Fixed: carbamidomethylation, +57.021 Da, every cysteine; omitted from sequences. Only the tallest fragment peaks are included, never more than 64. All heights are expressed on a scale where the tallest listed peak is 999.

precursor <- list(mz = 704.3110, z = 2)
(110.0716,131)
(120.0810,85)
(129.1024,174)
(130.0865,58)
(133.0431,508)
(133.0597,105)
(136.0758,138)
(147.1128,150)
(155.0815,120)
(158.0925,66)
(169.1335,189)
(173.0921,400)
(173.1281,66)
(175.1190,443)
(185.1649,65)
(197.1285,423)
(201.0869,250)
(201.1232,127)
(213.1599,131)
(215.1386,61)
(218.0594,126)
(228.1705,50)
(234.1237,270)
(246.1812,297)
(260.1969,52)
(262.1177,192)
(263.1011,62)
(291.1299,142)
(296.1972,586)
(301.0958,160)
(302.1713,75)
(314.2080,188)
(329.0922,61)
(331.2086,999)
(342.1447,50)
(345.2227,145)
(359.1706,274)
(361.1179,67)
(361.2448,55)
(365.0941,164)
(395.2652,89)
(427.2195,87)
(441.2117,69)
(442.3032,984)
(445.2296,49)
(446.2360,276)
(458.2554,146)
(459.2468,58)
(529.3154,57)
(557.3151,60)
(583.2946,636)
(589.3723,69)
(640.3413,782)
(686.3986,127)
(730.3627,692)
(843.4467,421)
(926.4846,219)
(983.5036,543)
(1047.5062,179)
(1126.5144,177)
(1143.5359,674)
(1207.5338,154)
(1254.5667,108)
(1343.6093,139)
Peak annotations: 175.1190 -> y1 +R, 331.2086 -> y3 +GV, 446.2360 -> y4 +D, 583.2946 -> y5 +H, 730.3627 -> y6 +F, 843.4467 -> y7 +L, 1047.5062 -> y9 +GM[Oxidation], 1207.5338 -> y10 +C, 201.0869 -> b2 +AE, 361.1179 -> b3 +C, 158.0925 -> y1-NH3, 926.4846 -> y8-CH4SO, 983.5036 -> y9-CH4SO, 1143.5359 -> y10-CH4SO, 173.0921 -> a2, 365.0941 -> internal CGM[Oxidation], 110.0716 -> H immonium, 120.0810 -> F immonium, 133.0431 -> C(cam) immonium
Suggested sequence: AECGM[Oxidation]LFHDGVR
Est. probability: 99%
Runners-up: -
PTMs: oxidation on M5; Monoisotopic mass: 1406.6071 Da; Precursor mass error: +0.2 ppm; Explained intensity: 48%; Bond coverage: 8 of 11; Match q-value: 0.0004; Protein match: Angio-associated migratory cell protein (LOC118273124, A0A2H1WXL3); Organism: Spodoptera frugiperda; Residues whose order the peaks leave open: A1-E2, G4-M5, G10-V11

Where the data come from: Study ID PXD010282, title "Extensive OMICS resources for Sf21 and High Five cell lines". Species listed for the study: Spodoptera frugiperda and Trichoplusia ni. Experimental condition: strain: Sf21; material: cells; extract: tryptic peptides, high pH reversed-phase prefractionated; method: MaxQuant Andromeda peak list, HCD FTMS. Protease used: trypsin. Where isotope peaks gave a fragment's charge, it was converted to its singly charged m/z.